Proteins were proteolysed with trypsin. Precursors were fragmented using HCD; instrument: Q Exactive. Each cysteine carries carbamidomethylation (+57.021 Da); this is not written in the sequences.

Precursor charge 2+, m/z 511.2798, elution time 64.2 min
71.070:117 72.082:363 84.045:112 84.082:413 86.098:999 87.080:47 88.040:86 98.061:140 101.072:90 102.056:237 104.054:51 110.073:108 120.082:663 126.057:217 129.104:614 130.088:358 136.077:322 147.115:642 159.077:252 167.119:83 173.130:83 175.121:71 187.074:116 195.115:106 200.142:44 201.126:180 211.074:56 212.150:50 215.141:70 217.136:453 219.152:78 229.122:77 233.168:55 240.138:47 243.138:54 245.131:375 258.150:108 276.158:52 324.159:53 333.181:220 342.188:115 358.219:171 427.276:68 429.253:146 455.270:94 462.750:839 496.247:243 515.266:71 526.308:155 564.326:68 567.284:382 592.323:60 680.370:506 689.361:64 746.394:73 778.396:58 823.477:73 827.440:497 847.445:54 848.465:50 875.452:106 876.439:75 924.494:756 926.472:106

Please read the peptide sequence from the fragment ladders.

The precursor's neutral mass is 1020.545 Da, given m/z 511.2798 and charge 2+.

y ladder as read from the C-terminus, with water plus a proton (19.018) as the base:
y1 147.115: +128.097 = K
y2 276.158: +129.043 = E
y3 333.181: +57.023 = G
y4 496.247: +163.066 = Y
y5 567.284: +71.037 = A
y6 680.370: +113.086 = L/I
y7 827.440: +147.070 = F
y8 924.494: +97.054 = P
How far from the last y ion to MH+? 97.06 = P

b ladder as read from the N-terminus, with a proton (1.007) as the base:
b2 195.115: +194.108 = tentatively P + P
b3 342.188: +147.073 = F
b4 455.270: +113.082 = L/I
b5 526.308: +71.038 = A
b7 746.394: +220.086 = a mass that would fit G + Y
From the last b ion to the whole peptide (MH+ - H2O): 257.15 = a mass that would fit E + K, or R + T

The peptide in the match is PPFLAYGEK, at 1020.528 Da by calculation. The steps do not tell L from I, so the letters chosen there are not shown by the ladders.

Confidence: 0.99
Ions assigned: 147.115: y1 | 276.158: y2 | 333.181: y3 | 496.247: y4 | 567.284: y5 | 680.370: y6 | 827.440: y7 | 924.494: y8 | 462.750: y8^2+ | 195.115: b2 | 342.188: b3 | 455.270: b4 | 526.308: b5 | 746.394: b7 | 129.104: y1-18 | 130.088: y1-17 | 258.150: y2-18 | 167.119: a2 | 427.276: a4 | 159.077: int(GE-28) | 187.074: int(GE) | 217.136: int(PF-28) | 245.131: int(PF) | 358.219: int(PFL) | 429.253: int(PFLA) | 592.323: int(PFLAY) | 84.045: E-18 immonium | 84.082: K-17 immonium | 86.098: L/I immonium | 102.056: E immonium | 120.082: F immonium | 136.077: Y immonium